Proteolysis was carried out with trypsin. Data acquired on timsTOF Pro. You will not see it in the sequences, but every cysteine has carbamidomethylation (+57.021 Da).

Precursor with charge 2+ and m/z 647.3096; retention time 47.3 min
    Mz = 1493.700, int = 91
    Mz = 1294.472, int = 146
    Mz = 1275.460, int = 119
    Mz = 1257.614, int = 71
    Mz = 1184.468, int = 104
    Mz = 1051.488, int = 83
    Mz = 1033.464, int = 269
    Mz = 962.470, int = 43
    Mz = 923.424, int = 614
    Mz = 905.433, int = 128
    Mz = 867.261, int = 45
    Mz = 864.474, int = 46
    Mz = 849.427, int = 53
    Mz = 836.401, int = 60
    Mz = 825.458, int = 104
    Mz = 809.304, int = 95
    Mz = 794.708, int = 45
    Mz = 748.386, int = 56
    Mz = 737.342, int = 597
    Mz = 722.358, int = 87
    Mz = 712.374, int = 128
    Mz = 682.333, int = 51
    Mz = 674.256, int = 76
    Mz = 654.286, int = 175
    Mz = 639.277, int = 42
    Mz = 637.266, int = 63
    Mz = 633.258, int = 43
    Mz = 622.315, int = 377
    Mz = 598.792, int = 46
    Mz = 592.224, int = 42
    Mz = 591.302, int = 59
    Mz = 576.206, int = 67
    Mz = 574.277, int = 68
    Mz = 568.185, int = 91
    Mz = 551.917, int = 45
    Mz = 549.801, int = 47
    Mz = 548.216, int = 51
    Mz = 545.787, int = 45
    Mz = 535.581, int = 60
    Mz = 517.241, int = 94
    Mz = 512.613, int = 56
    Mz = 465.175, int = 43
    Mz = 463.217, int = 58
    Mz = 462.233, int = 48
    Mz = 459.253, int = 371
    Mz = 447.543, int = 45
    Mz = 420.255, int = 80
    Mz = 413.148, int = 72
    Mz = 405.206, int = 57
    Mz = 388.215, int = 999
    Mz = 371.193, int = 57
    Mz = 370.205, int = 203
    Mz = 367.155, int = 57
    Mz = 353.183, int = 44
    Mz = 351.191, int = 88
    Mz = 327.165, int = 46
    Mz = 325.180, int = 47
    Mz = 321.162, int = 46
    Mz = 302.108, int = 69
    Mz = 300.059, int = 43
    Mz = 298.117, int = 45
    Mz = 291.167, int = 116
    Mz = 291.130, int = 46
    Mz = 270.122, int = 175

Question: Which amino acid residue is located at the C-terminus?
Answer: Lysine, symbol K.

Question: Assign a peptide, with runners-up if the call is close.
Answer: EIQWDYAPSGK
Estimated probability: 99%

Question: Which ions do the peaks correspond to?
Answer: 388.215 = y4 | 923.424 = y8 | 737.342 = y7 | 622.315 = y6 | 459.253 = y5 | 1033.464 = y9-H2O | 370.205 = y4-H2O | 654.286 = b5-H2O | 905.433 = y8-H2O | 291.167 = y3 | 517.241 = y9-H2O^2 | 1051.488 = y9 | 574.277 = y10-NH3^2 | 371.193 = b3 | 353.183 = b3-H2O | 465.175 = int WDY

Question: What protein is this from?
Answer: ferroxidase (cp, A0A6P6J1W4, Carassius auratus), residues 31 to 41 (shared; other genes: 16).